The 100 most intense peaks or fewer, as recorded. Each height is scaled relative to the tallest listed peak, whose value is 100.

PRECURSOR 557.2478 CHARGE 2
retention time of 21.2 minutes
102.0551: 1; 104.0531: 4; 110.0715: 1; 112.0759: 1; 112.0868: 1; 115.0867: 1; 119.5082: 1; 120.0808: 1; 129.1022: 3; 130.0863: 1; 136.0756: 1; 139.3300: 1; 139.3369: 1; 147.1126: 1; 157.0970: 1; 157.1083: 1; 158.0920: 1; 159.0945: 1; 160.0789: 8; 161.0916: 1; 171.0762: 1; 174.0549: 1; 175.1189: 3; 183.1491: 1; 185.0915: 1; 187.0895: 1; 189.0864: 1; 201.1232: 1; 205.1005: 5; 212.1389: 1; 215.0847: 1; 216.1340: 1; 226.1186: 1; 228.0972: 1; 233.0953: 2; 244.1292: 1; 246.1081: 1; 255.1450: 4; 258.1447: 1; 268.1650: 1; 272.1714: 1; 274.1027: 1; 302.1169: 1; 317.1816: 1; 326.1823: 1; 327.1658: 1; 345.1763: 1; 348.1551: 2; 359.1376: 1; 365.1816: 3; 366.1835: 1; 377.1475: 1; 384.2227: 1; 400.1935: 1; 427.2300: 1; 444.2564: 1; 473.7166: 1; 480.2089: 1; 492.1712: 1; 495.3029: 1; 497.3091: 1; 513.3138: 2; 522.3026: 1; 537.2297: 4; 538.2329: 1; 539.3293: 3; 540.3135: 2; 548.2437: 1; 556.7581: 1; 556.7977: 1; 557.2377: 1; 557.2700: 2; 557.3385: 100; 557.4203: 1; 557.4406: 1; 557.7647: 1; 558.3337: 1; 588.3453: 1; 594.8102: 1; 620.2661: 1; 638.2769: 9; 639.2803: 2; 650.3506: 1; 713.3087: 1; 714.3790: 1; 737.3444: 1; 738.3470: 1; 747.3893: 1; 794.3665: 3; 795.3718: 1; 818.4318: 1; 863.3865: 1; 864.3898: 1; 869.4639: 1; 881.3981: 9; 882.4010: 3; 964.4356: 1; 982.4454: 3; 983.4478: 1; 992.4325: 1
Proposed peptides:
1. MTSGVTGDW[+31.9898]K (probable, 90%)
Modified residues: dioxidation on W9; Formula: C46H72N12O18S; Monoisotopic mass: 1112.4808 Da; Bonds covered: 9 of 9; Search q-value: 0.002; Protein: NADH-ubiquinone oxidoreductase 75 kDa subunit, mitochondrial (NDUFS1, P28331); Precursor neutral mass: 1112.481 Da
Assigned peaks: y1 147.11, y2 365.18, y3 480.21, y4 537.23, y5 638.28, y6 737.34, y7 794.37, y8 881.40, y9 982.45, b2 233.10, b4 377.15, y1-18 129.10, y1-17 130.09, y2-17 348.16, y5-18 620.27, y8-18 863.39, y9-18 964.44, b2-18 215.08, b3-18 302.12, b4-18 359.14, a2 205.10, precursor-18^2 548.24, GV internal 157.10, TS-28 internal 161.09, TS-18 internal 171.08, TS internal 189.09, VT internal 201.12, SGV-18 internal 226.12, TSG-18 internal 228.10, SGV internal 244.13, TSG internal 246.11, GVT internal 258.14, TGD internal 274.10, TSGV internal 345.18, TGDW[+31.9898] internal 492.17, imm(M) 104.05, y2 13C 366.18, y4 13C 538.23, y5 13C 639.28, y6 13C 738.35, y7 13C 795.37, y8-18 13C 864.39, y8 13C 882.40, y9 13C 983.45

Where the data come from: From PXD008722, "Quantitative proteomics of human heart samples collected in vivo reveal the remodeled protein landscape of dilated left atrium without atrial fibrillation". Source species: Homo sapiens. Sample details: material: right atrium biopsy; clinical group: mitral valve regurgitation; fraction: 6. Enzyme used for proteolysis: trypsin. MS instrument: Q Exactive | fragmentation: HCD.